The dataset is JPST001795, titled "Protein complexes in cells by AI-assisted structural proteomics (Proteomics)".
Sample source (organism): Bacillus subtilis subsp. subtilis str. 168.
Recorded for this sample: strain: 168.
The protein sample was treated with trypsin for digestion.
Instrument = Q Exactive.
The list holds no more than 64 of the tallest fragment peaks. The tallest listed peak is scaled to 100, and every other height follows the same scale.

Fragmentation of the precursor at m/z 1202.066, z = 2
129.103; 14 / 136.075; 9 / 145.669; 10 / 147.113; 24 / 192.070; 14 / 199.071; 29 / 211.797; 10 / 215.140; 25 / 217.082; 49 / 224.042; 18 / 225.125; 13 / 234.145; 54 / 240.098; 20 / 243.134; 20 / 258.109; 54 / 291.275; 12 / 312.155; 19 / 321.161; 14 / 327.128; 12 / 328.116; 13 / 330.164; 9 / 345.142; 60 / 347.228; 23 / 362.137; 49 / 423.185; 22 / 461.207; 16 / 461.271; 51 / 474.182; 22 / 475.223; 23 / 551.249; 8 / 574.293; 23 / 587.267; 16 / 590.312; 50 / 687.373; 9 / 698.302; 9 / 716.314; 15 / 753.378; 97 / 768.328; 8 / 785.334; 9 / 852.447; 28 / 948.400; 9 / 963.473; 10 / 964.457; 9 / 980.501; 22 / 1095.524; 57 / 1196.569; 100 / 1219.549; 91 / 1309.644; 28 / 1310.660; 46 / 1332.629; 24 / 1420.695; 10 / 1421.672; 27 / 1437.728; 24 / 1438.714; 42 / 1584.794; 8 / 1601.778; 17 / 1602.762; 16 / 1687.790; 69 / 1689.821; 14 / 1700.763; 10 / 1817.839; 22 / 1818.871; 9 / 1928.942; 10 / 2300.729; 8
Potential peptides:
#1 ELSEQESYQLTDQVYENISK [99%]
Modifications: none | Share of listed intensity explained: 64% | Taxon: Bacillus subtilis
Matched peaks: y10 = 1196.57 | y6 = 753.38 | y14 = 1687.79 | internal-SEQ = 345.14 | y9 = 1095.52 | y2 = 234.15 | internal-EQ = 258.11 | y4 = 461.27 | y5 = 590.31 | internal-SE = 217.08 | internal-SE-H2O = 199.07 | y7 = 852.45 | y11 = 1309.64 | a2 = 215.14 | y12 = 1437.73 | y1 = 147.11 | y3 = 347.23 | y8 = 980.50 | internal-SEQE = 474.18 | internal-EQ-H2O = 240.10 | b2 = 243.13 | b3-H2O = 312.16 | b5 = 587.27 | b6 = 716.31 | y1-H2O = 129.10 | b2-H2O = 225.13 | internal-SEQ-H2O = 327.13 | y12-NH3 = 1420.70 | y8-NH3 = 963.47 | y16-NH3++ = 964.46 | immonium Y = 136.08 | b6-H2O = 698.30 | b3 = 330.16 | b7-H2O = 785.33 | b8-H2O = 948.40